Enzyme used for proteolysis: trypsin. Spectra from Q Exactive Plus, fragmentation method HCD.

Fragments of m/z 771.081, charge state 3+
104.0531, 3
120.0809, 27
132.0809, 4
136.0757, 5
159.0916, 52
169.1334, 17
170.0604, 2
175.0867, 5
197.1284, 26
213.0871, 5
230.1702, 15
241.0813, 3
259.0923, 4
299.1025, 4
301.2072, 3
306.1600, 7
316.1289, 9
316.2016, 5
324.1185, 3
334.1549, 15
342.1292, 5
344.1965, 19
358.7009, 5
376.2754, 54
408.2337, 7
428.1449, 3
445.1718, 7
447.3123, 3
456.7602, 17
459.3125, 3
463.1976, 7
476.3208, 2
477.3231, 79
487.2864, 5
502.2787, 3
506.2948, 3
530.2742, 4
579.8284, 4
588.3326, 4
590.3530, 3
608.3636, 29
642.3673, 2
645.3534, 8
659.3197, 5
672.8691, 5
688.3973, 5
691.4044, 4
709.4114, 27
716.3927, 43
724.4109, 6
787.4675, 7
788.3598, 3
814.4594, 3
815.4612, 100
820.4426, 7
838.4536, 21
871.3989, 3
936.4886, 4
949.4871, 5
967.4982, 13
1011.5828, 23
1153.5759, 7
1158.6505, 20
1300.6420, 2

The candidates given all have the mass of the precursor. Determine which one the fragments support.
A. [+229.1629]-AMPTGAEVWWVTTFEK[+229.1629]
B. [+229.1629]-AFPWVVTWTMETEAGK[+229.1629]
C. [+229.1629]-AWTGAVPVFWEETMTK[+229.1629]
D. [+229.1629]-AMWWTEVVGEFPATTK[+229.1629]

The answer is [+229.1629]-AWTGAVPVFWEETMTK[+229.1629], option C. Matched b and y fragment ions: 2 for A, 2 for B, 16 for C and 3 for D.

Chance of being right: 99%
Fragment ions: 376.2754 -> y1 +K[+229.1629] | 477.3231 -> y2 +T | 608.3636 -> y3 +M | 709.4114 -> y4 +T | 838.4536 -> y5 +E | 967.4982 -> y6 +E | 1153.5759 -> y7 +W | 1300.6420 -> y8 +F | 301.2072 -> b1 +[+229.1629]-A | 487.2864 -> b2 +W | 588.3326 -> b3 +T | 645.3534 -> b4 +G | 716.3927 -> b5 +A | 815.4612 -> b6 +V | 1011.5828 -> b8 +PV | 1158.6505 -> b9 +F | 459.3125 -> y2-H2O | 590.3530 -> y3-H2O | 691.4044 -> y4-H2O | 820.4426 -> y5-H2O | 949.4871 -> y6-H2O | 688.3973 -> a5 | 787.4675 -> a6 | 169.1334 -> VP-CO internal | 197.1284 -> VP internal | 241.0813 -> EE-H2O internal | 259.0923 -> EE internal | 306.1600 -> FW-CO internal | 316.1289 -> WE internal | 334.1549 -> FW internal | 344.1965 -> PVF internal | 445.1718 -> WEE internal | 463.1976 -> FWE internal | 530.2742 -> PVFW internal | 659.3197 -> PVFWE internal | 788.3598 -> PVFWEE internal | 104.0531 -> M immonium | 120.0809 -> F immonium | 159.0916 -> W immonium | 230.1702 -> cleaved tag